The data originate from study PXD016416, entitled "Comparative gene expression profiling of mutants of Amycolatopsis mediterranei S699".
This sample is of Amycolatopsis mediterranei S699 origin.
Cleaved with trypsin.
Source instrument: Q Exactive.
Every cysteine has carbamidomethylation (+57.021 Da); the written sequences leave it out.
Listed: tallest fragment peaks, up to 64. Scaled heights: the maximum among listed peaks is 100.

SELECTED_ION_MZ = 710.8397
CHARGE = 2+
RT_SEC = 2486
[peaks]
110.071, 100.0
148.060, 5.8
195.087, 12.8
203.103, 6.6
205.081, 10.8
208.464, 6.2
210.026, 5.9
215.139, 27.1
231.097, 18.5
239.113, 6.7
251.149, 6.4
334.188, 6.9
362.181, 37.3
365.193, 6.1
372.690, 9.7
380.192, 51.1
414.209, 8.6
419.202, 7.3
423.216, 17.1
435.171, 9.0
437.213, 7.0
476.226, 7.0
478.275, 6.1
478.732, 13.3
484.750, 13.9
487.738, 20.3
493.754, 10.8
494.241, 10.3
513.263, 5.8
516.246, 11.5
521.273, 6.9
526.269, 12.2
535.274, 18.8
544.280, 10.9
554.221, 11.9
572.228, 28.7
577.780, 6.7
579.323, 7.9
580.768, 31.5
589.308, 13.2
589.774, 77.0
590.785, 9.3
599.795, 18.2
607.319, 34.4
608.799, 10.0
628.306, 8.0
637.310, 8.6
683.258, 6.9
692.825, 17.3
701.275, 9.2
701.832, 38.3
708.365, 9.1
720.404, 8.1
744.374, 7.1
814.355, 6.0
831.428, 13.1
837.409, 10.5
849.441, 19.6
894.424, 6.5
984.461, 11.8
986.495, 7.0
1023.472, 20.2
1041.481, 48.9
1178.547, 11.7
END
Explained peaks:
| m/z | ion |
|---|---|
| 148.060 | y1 +E |
| 205.081 | y2 +G |
| 435.171 | y4 +TE |
| 572.228 | y5 +H |
| 701.275 | y6 +E |
| 814.355 | y7 +L |
| 984.461 | y9 +GL |
| 1041.481 | y10 +G |
| 1178.547 | y11 +H |
| 589.774 | y11^2+ |
| 380.192 | b3 +EIH |
| 437.213 | b4 +G |
| 607.319 | b6 +GL |
| 720.404 | b7 +L |
| 849.441 | b8 +E |
| 986.495 | b9 +H |
| 493.754 | b9^2+ |
| 544.280 | b10^2+ +T |
| 608.799 | b11^2+ +E |
| 637.310 | b12^2+ +G |
| 554.221 | y5-H2O |
| 683.258 | y6-H2O |
| 1023.472 | y10-H2O |
| 580.768 | y11-H2O^2+ |
| 362.181 | b3-H2O |
| 419.202 | b4-H2O |
| 476.226 | b5-H2O |
| 589.308 | b6-H2O |
| 831.428 | b8-H2O |
| 484.750 | b9-H2O^2+ |
| 535.274 | b10-H2O^2+ |
| 599.795 | b11-H2O^2+ |
| 628.306 | b12-H2O^2+ |
| 215.139 | a2 |
| 579.323 | a6 |
| 701.832 | prec-H2O^2+ |
| 195.087 | int(HG) |
| 203.103 | int(TE-CO) |
| 231.097 | int(TE) |
| 239.113 | int(HT) |
| 251.149 | int(IH) |
| 365.193 | int(IHGG) |
| 110.071 | imm(H) |
Sequence: EIHGGLLEHTEGE
Probability correct: 99%
Elemental formula: C60H93N17O23
Monoisotopic mass: 1419.6630 Da
Intensity explained: 80%
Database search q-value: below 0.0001
Protein match: DNA-directed RNA polymerase subunit omega (rpoZ, A0A9R0NVG1)
Residues: 77-89
Species: Amycolatopsis mediterranei
Measured neutral mass: 1419.665 Da